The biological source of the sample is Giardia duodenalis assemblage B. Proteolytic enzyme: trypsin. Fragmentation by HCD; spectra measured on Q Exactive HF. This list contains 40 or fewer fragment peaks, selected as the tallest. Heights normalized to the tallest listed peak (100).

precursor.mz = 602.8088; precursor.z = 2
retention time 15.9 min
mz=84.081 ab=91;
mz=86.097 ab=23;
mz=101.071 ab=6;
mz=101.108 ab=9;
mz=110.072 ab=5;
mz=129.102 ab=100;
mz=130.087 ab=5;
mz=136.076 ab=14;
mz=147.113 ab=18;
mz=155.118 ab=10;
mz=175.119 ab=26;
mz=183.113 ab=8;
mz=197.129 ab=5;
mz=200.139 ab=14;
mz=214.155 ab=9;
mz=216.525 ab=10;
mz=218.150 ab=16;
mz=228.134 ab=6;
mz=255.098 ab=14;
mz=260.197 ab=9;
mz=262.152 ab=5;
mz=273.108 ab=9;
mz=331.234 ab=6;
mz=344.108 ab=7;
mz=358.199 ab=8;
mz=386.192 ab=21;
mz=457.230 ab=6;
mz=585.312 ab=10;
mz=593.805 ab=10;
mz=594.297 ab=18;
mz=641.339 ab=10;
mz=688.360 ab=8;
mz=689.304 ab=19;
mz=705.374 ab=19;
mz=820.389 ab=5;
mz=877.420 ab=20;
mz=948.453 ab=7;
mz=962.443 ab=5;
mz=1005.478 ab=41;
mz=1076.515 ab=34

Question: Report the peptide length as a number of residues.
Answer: It has 12 residues.

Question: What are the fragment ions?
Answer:
175.119  y1
262.152  y2
705.374  y6
877.420  y8
948.453  y9
1005.478  y10
1076.515  y11
200.139  b2
183.113  b2-NH3
101.108  a1
593.805  p-H2O++
594.297  p-NH3++
84.081  Imm-K-NH3

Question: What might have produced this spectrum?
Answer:
#1 KAGAGDMNVVSR [very high, 99%]

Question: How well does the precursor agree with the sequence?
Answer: That is an error of 0.0 ppm, since the calculated m/z is 602.8088.

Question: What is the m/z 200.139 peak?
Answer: You are looking at b2 at m/z 200.139, which corresponds to the first 2 residues (KA), charge 1+.

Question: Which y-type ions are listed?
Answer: y1, y2, y6, y8, y9, y10 and y11.

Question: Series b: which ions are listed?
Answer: b2.